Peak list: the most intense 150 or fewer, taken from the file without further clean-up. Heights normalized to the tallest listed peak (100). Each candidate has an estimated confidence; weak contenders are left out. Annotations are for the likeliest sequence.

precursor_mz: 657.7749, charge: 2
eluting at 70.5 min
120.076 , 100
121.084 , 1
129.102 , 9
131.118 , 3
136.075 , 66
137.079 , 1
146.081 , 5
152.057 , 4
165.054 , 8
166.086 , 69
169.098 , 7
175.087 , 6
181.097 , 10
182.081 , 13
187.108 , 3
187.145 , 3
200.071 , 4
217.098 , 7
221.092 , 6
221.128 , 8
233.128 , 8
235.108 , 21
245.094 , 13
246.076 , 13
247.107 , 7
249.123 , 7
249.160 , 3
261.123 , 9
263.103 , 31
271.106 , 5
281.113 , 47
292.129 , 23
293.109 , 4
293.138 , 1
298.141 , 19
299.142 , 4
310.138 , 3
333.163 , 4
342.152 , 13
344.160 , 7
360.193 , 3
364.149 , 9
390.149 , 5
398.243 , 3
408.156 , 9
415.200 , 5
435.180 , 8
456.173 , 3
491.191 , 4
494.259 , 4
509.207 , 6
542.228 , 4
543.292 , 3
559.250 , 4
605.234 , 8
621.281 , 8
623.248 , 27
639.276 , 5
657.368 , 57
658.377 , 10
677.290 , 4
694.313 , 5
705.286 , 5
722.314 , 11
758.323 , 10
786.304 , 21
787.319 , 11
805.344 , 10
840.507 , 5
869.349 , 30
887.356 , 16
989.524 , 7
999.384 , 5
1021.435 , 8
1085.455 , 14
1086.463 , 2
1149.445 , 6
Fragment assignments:
m/z 136.075: immonium Y
m/z 137.079: immonium Y M+1
m/z 166.086: y1
m/z 181.097: b2-CH4SO
m/z 217.098: a2
m/z 221.128: internal TF-CO
m/z 233.128: internal PY-CO
m/z 245.094: b2
m/z 249.123: internal TF
m/z 261.123: internal PY
m/z 263.103: y2-H2O
m/z 281.113: y2
m/z 344.160: b3-CH4SO
m/z 364.149: internal TFD
m/z 390.149: b3-H2O
m/z 408.156: b3
m/z 491.191: b4-H2O
m/z 509.207: b4
m/z 559.250: b5-CH4SO
m/z 605.234: b5-H2O
m/z 623.248: b5
m/z 639.276: internal PYTNY
m/z 722.314: b6-CH4SO
m/z 786.304: b6
m/z 869.349: b7-H2O
m/z 887.356: b7
m/z 1085.455: b9-CH4SO
m/z 1086.463: b9-CH4SO M+1
m/z 1149.445: b9
Likeliest peptide: M(+15.99)PYTNYTFDF (prob. 99%)
Formula: C62H79N11O19S; Monoisotopic mass: 1313.5274 Da; Share of listed intensity explained: 50%; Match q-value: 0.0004; Measured neutral mass: 1313.535 Da; Stretches of unproven order: M1-P2

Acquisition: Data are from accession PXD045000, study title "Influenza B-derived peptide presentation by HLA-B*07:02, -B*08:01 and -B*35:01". The sample was sourced from Homo sapiens. Sample details: strain: C1R.B*35:01; material: B-lymphoblastoid cells; genotype: transfected with HLA-B*35:01; treatment: uninfected; extract: HLA class I peptides immunopurified with W6/32 antibody; fraction: pool 4. Keep in mind that nobody digested this sample with a protease before measuring it. Acquired on Q Exactive.